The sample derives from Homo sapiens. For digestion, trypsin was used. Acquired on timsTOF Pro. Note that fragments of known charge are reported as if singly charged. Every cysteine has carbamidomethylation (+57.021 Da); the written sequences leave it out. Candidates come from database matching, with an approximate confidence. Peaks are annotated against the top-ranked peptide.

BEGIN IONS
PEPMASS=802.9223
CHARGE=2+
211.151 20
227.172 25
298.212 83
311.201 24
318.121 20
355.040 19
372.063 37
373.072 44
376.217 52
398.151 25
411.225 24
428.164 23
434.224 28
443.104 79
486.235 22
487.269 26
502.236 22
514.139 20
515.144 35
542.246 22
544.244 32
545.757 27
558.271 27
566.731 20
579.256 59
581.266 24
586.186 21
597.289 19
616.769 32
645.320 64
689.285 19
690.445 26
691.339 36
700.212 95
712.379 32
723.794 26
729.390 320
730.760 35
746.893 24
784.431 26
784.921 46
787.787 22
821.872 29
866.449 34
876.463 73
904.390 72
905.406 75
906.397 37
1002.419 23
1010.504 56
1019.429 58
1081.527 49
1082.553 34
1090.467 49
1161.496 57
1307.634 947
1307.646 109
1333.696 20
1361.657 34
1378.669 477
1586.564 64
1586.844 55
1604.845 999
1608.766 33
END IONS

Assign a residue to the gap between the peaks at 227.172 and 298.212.
The two peaks differ by 71.040; this matches alanine (A), residue mass 71.037.

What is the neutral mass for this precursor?
Taking the proton mass 1.00728 off the m/z and then multiplying by 2 gives 1603.830 Da.

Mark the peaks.
1604.845,p+
1307.634,y12+
1378.669,y13+
729.390,y6+
298.212,b3+
876.463,b9+
645.320,y12-H2O++
579.256,PEAGSH internal
1010.504,y9+
376.217,y3+
1081.527,y10+
1361.657,y13-NH3+
866.449,y7+
227.172,b2+
411.225,LAPE internal
597.289,y11-NH3++

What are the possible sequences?
LLAPEAGSHPQQTQK
Confidence: very high, 99%

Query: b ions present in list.
b2, b3 and b9.

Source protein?
Torsin-1A-interacting protein 2 (TOR1AIP2, Q8NFQ8), residues 181 to 195.

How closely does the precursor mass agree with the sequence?
Compared with the calculated m/z (802.9232), the error amounts to -1.1 ppm.